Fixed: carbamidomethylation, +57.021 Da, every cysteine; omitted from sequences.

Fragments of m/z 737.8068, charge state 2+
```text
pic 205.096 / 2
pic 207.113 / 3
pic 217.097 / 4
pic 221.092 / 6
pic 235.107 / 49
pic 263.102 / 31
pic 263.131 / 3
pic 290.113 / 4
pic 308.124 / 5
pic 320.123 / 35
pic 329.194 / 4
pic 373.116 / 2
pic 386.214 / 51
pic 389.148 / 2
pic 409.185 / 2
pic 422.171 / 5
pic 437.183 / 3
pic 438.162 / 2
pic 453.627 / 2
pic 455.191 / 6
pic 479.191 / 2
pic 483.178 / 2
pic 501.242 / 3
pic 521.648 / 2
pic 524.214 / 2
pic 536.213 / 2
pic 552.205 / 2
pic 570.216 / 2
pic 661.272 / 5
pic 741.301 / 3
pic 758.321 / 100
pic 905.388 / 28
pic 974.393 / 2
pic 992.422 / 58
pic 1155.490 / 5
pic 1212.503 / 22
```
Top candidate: DFGYSFPCDGPGR - 99%
Elemental formula: C65H87N17O21S | Calculated monoisotopic mass: 1473.5983 Da | Error: +0.5 ppm | Backbone bonds with an ion: 9 of 12 | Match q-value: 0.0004 | Neutral mass: 1473.599 Da | Stretches of unproven order: D1-F2, P11-R13
Fragment annotation: y7 at 758.32 | y9 at 992.42 | y4 at 386.21 | a2 at 235.11 | b3 at 320.12 | b2 at 263.10 | y8 at 905.39 | y11 at 1212.50 | a4 at 455.19 | int(GY) at 221.09 | y10 at 1155.49 | int(GYS) at 308.12 | y6 at 661.27 | y3 at 329.19 | int(GYS-H2O) at 290.11 | y5 at 501.24 | y7-NH3 at 741.30 | b5 at 570.22 | b5-H2O at 552.21 | b4 at 483.18 | int(FG) at 205.10 | int(PCD) at 373.12

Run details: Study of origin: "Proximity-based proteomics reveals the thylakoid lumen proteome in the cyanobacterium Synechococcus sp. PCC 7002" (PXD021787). The study's record names Synechococcus sp. and Picosynechococcus sp. PCC 7002. Sample details: strain: PCC 7002; material: cells; medium: A+ medium, 37 °C, continuous light; treatment: biotin-phenol 2.5 mM 30 min then H2O2 10 mM 1 min (APEX2 labelling); extract: streptavidin enrichment of biotinylated proteins, on-bead trypsin digest. Digestion: trypsin. Spectra were acquired on Q Exactive HF-X. The peak lists were processed by MaxQuant, which moves fragments of known charge to their 1+ m/z.